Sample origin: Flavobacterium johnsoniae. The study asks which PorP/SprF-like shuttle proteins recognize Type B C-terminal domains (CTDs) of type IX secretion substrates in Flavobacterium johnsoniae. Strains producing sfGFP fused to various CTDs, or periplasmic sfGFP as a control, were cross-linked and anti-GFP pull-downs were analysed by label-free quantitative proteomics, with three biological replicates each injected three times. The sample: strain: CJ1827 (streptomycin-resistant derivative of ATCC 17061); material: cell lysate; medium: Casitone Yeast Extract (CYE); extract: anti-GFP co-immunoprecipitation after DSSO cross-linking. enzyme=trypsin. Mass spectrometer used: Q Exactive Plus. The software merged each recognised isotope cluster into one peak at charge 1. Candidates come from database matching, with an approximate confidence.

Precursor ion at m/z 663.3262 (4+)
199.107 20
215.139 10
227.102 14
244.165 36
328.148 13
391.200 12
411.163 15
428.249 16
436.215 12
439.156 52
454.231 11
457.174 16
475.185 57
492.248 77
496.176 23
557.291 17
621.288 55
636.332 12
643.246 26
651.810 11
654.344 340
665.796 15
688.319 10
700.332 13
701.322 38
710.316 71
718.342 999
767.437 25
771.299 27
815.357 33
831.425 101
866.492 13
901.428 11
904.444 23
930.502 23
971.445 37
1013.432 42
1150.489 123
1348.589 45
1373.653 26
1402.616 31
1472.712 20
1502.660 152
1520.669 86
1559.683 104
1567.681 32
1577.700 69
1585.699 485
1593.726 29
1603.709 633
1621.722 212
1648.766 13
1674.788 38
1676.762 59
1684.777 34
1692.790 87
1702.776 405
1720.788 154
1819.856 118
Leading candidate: DDAHGFGALEHPTATTVVLPETM[Oxidation]PK (prob. 99%)
PTMs: oxidation on M23 | Precursor error: +0.5 ppm | Share of listed intensity explained: 79% | Bond coverage: 17 of 24 | Source protein: Peptidase family M61 domain protein (Fjoh_2360, A5FHC7) | Location: 276-300 | Taxon: Flavobacterium johnsoniae | Order not fixed by the main ion series: D1-H4, G7-A8, L9-E10, P12-T13, P24-K25
Peak identities:
199.107	internal PT
227.102	internal PE
244.165	y(2)+
328.148	internal PET
391.200	y(3)+
411.163	a(4)+
428.249	y(4)-CH4SO+
439.156	b(4)+
475.185	internal PETM[Oxidation]
492.248	y(4)+
496.176	b(5)+
557.291	y(10)-NH3++
621.288	y(5)+
643.246	b(6)+
654.344	y(6)-CH4SO+
665.796	b(13)-H2O++
700.332	y(6)-H2O+
701.322	y(6)-NH3+
710.316	b(14)++
718.342	y(6)+
771.299	b(8)+
831.425	y(7)+
866.492	y(8)-CH4SO+
901.428	b(18)-H2O++
930.502	y(8)+
1013.432	b(10)+
1150.489	b(11)+
1348.589	b(13)+
1502.660	b(15)-H2O+
1520.669	b(15)+
1593.726	a(16)+
1603.709	b(16)-H2O+
1621.722	b(16)+
1692.790	a(17)+
1702.776	b(17)-H2O+
1720.788	b(17)+
1819.856	b(18)+